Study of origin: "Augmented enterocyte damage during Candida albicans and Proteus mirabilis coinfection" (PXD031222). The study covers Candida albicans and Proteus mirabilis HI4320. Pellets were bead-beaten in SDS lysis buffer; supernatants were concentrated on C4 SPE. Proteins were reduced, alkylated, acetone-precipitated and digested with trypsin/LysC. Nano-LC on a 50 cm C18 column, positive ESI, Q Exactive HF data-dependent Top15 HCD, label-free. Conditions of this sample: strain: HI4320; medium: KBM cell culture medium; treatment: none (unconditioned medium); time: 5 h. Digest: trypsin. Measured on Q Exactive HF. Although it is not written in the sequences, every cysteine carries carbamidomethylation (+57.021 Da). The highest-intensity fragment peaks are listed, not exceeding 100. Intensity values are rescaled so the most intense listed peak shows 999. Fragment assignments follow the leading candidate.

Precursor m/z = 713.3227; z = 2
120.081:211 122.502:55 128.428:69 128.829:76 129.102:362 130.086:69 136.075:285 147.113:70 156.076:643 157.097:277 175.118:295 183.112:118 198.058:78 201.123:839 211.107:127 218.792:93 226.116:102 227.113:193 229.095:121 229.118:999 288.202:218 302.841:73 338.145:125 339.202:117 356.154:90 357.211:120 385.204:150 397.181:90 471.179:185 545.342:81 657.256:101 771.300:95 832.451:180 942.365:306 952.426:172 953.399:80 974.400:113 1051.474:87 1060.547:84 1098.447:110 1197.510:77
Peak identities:
int(VG-28): 129.102
y1: 156.076
int(VG): 157.097
a2: 201.123
b2-18: 211.107
y2: 227.113
b2: 229.118
y3-18: 338.145
y3: 356.154
a4: 357.211
b4: 385.204
y4: 471.179
y5: 657.256
y6: 771.300
y8: 942.365
y10: 1098.447
y11: 1197.510
First choice: VEVGVGNNWDEAH
Confidence: high, 99%
Molecular formula: C61H88N18O22
Theoretical neutral mass: 1424.6321 Da
Precursor mass error: -0.8 ppm
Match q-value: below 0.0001
From protein: DNA polymerase I (polA, B4EZ66)
Residues: 920-932
Organism: Proteus mirabilis
Precursor neutral mass: 1424.631 Da